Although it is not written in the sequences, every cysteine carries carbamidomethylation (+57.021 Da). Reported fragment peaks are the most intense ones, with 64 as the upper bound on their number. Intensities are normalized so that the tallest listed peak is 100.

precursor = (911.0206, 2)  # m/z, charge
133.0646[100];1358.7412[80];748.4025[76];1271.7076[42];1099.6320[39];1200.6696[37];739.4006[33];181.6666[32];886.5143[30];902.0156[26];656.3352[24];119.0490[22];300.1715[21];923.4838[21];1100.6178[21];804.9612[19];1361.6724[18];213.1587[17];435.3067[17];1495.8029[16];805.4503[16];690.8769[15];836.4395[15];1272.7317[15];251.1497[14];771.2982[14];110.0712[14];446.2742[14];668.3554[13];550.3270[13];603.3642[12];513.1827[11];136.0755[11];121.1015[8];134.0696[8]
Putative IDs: {"VLIHSATGGVGQAAISIAR": 0.90}
Modifications: none
Monoisotopic mass: 1820.0268 Da
Error: -0.1 ppm
Intensity explained: 52%
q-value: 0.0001
Protein's organism: Mycobacterium tuberculosis
What each peak is:
  1358.7412 y15
  748.4025 y16^2
  1271.7076 y14
  1099.6320 y12
  1200.6696 y13
  739.4006 y16-H2O^2
  886.5143 y9
  902.0156 prec-H2O^2
  213.1587 b2
  1495.8029 y16
  251.1497 int IH
  110.0712 immonium H
  446.2742 y4
  550.3270 b5
  603.3642 b6-H2O

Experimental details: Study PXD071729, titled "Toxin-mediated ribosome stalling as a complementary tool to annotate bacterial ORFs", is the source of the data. The sample is from Mycobacterium tuberculosis H37Rv. Cultures induced with anhydrotetracycline 36 h, labelled with azidohomoalanine 12 h; newly synthesized proteins captured on alkyne click-chemistry resin, on-column trypsin digestion; label-free LC-MS/MS on Orbitrap Eclipse. Digestion protease: trypsin. Instrument | Orbitrap Eclipse.